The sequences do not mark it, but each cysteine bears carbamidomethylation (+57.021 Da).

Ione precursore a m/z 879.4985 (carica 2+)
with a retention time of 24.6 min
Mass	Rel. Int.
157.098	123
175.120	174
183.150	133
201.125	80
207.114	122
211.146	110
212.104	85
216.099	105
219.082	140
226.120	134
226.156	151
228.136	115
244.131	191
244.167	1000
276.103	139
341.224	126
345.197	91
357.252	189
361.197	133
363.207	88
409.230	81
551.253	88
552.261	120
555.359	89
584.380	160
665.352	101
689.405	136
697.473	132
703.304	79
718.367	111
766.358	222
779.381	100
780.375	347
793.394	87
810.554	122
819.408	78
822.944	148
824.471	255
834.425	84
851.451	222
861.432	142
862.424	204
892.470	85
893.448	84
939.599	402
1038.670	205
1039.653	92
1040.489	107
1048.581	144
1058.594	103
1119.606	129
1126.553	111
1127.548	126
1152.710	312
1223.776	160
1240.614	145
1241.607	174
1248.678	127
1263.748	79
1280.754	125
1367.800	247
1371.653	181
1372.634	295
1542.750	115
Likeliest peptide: VGSFSQNVELLNLLPK
How sure: confident, 99%
Competing matches: n/a
Modified residues: none; Molecular formula: C80H132N20O24; Calculated mass: 1756.9723 Da; Protein match: Caspase-2 (CASP2, P42575); Location: 78-93; Species: Homo sapiens; Neutral mass: 1756.982 Da; Order not fixed by the main ion series: V1-G2, N12-L13, P15-K16
Fragment assignments:
- 157.098: b2
- 226.120: b3-H2O
- 226.156: y2-H2O
- 244.131: b3
- 244.167: y2
- 341.224: int(LLN)
- 357.252: y3
- 584.380: y5
- 697.473: y6
- 703.304: b7-NH3
- 810.554: y7
- 819.408: b8
- 939.599: y8
- 1038.670: y9
- 1152.710: y10
- 1263.748: y11-NH3
- 1280.754: y11
- 1367.800: y12

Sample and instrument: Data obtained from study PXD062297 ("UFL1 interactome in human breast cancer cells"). Source organism: Homo sapiens. The sample: strain: MDA-MB-231; material: cells; genotype: stable expression of Flag-UFL1; treatment: MG132; anti-Flag pull-down of Flag-UFL1; time: 6 h MG132; extract: anti-Flag immunoprecipitate, in-gel tryptic digest. Digested with trypsin. How were the spectra acquired? On Q Exactive, using HCD.